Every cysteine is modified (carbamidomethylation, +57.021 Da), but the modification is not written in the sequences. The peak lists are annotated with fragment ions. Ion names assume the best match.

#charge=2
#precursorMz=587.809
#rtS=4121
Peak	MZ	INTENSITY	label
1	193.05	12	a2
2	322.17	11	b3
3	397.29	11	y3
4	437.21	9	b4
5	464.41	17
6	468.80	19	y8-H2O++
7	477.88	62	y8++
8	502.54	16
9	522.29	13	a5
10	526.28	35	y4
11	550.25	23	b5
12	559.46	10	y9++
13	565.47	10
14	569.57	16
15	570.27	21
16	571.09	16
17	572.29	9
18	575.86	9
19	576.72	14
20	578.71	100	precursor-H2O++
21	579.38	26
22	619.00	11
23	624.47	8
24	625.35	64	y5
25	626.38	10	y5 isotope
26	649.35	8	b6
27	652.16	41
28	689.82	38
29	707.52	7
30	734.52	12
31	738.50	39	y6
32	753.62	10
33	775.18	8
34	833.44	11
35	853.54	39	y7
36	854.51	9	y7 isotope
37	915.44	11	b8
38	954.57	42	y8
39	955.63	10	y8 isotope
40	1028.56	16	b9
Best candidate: GYTDIVEHLK
Match confidence: almost certain, 99%
Molecular formula: C53H83N13O17; Intensity explained: 65%; Bond coverage: 9 of 9; Protein: UDP-N-acetylglucosamine 1-carboxyvinyltransferase 2 (murA2, P65456); Position in protein: 399-408; Protein's organism: Staphylococcus aureus; Measured neutral mass: 1173.603 Da; Order not fixed by the main ion series: none

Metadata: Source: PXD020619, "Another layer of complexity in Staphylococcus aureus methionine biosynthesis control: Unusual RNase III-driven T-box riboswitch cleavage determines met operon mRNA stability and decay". The sample originates from Staphylococcus aureus subsp. aureus str. Newman. Sample details: strain: Newman; material: cells; medium: chemically defined medium without methionine; treatment: methionine addition after methionine deprivation; dose: 10 mM methionine; time: 60 min after methionine addition; method: Orbitrap Elite, label-free. Digestion was done with trypsin. MS2 fragmentation method: CID. MS2 resolution: low (0.5 m/z tolerance).